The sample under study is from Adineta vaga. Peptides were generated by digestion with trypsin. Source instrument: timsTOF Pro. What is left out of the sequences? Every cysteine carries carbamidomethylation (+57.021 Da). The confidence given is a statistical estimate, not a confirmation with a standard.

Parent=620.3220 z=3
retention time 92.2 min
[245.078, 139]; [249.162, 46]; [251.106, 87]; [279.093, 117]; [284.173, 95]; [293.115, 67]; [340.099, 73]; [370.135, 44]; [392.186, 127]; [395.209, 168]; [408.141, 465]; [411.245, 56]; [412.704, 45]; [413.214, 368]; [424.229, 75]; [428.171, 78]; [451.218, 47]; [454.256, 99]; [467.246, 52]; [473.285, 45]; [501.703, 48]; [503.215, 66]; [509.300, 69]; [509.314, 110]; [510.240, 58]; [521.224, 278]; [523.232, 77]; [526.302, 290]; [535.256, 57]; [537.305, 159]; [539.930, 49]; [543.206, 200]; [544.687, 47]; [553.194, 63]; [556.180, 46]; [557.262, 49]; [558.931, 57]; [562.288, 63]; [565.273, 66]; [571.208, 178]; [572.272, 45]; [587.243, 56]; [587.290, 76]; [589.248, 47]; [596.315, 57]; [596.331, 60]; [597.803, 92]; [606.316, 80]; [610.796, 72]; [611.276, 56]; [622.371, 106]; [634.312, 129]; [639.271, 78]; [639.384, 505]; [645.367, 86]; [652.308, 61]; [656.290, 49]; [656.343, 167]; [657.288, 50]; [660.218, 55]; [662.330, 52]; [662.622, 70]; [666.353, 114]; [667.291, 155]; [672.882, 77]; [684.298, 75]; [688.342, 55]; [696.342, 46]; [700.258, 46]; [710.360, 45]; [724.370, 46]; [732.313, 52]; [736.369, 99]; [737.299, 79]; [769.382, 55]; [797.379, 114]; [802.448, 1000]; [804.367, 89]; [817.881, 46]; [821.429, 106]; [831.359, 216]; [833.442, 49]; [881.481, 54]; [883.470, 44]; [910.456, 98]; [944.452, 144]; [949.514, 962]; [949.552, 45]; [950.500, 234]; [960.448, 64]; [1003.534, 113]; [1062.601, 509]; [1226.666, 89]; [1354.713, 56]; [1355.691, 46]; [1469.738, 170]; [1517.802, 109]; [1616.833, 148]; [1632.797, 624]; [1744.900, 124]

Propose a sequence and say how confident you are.
LLYDEYLFYLIEHK
Estimated probability: 90%
Other possibilities: n/a

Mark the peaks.
245.078 -> int(DE); 284.173 -> y2; 293.115 -> int(EY); 392.186 -> int(LYD); 395.209 -> y3-18; 408.141 -> int(YDE); 413.214 -> y3; 521.224 -> int(LYDE); 526.302 -> y4; 537.305 -> int(LFYL); 571.208 -> int(YDEY); 587.290 -> int(YLFY); 606.316 -> a5; 634.312 -> b5; 639.384 -> y5; 769.382 -> a6; 797.379 -> b6; 802.448 -> y6; 910.456 -> b7; 949.514 -> y7; 1062.601 -> y8; 1354.713 -> y10; 1469.738 -> y11; 1632.797 -> y12

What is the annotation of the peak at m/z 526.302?
Ion: y4. m/z: 526.302. Corresponds to the last 4 residues (IEHK), charge 1+.

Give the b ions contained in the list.
b5, b6 and b7.

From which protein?
RFX-type winged-helix domain-containing protein (JYZ213_LOCUS17943, A0A814JM40, Adineta steineri), residues 607 to 620 (not unique: other genes encoding it, 2).